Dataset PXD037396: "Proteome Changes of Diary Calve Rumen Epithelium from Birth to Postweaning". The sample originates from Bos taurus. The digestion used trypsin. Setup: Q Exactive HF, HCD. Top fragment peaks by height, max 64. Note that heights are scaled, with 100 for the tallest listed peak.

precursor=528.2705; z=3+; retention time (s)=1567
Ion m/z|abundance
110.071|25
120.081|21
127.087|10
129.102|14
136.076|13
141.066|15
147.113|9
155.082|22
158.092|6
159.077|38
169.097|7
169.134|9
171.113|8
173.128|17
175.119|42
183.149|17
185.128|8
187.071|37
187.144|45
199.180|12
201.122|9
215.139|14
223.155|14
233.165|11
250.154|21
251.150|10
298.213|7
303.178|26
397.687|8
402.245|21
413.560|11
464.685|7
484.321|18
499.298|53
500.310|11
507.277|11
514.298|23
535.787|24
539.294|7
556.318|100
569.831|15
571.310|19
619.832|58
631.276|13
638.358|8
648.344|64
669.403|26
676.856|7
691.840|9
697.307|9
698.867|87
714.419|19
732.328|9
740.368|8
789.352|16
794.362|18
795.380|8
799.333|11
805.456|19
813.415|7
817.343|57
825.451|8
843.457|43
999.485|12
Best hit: no confident match
Neutral mass: 1581.790 Da